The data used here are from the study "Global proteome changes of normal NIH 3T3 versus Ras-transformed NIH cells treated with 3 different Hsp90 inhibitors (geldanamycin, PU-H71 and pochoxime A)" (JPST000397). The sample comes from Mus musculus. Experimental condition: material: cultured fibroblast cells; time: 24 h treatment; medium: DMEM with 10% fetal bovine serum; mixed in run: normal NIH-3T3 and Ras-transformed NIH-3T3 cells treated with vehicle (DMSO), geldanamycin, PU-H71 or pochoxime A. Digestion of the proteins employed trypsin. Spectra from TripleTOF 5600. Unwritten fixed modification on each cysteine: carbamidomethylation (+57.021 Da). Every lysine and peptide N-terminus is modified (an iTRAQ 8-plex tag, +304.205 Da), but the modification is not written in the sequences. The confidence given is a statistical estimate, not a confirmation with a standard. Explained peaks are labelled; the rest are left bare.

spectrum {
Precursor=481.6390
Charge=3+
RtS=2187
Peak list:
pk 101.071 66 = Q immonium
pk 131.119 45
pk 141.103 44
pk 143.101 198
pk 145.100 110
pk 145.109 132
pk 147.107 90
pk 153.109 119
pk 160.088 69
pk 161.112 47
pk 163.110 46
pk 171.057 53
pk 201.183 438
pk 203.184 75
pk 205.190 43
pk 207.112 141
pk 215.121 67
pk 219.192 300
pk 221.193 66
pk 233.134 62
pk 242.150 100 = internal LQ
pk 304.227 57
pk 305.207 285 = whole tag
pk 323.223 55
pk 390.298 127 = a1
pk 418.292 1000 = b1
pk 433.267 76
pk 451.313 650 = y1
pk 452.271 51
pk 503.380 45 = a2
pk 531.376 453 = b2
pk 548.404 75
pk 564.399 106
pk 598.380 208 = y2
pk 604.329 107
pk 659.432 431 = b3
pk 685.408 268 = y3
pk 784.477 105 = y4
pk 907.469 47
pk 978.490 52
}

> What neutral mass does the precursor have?
It is 1441.895 Da, since (m/z − 1.00728) × 3 gives that value.

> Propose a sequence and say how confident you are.
ILQVSFK, near certain

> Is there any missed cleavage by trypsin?
No, none.

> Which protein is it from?
ELAV-like protein 1 (Elavl1, P70372), residues 314 to 320.

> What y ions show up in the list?
y1, y2, y3 and y4.